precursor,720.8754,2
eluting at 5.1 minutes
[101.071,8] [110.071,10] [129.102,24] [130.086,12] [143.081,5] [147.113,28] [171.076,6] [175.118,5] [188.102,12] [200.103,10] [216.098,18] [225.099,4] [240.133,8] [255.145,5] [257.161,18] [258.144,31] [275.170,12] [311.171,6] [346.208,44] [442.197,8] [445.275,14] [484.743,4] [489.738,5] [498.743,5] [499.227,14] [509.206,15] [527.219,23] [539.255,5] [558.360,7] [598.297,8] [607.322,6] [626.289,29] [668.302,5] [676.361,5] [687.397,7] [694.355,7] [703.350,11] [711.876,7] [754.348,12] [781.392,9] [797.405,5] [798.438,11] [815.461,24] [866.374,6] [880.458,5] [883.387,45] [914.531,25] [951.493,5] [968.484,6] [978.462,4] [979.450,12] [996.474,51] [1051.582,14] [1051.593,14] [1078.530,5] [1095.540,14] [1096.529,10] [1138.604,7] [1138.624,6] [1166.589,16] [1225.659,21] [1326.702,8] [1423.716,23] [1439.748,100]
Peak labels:
* 996.474 = b(9)
* 883.387 = b(8)
* 346.208 = y(3)
* 258.144 = y(2)-17
* 626.289 = b(6)
* 147.113 = y(1)
* 914.531 = y(8)
* 815.461 = y(7)
* 129.102 = y(1)-18
* 527.219 = b(5)
* 1225.659 = y(11)
* 216.098 = b(2)
* 257.161 = y(2)-18
* 1166.589 = b(11)
* 509.206 = b(5)-18
* 1051.593 = y(9)
* 1095.540 = b(10)
* 445.275 = y(4)
* 499.227 = a(5)
* 754.348 = b(7)
* 979.450 = b(9)-17
* 275.170 = y(2)
* 188.102 = a(2)
* 130.086 = y(1)-17
* 798.438 = y(7)-17
* 200.103 = int. AQ
* 110.071 = immonium H
* 101.071 = immonium Q
* 598.297 = a(6)
* 1326.702 = y(12)
* 442.197 = b(8)^2
* 687.397 = y(6)
* 558.360 = y(5)
* 711.876 = precursor-18^2
* 968.484 = a(9)
* 1138.624 = y(10)
* 498.743 = b(9)^2
* 489.738 = b(9)-18^2
* 225.099 = int. SH
* 978.462 = b(9)-18
Proposed sequence: NTSSHVQELVAQK, secure
Modifications: none | Elemental formula: C60H101N19O22 | Mass error: -0.4 ppm | Matched intensity: 71% | Bond coverage: 12 of 12 | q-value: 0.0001 | Observed mass: 1439.736 Da

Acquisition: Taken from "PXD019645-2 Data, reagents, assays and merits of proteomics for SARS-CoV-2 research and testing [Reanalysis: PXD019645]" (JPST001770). Cleaved with trypsin. Source instrument: Orbitrap Fusion Lumos.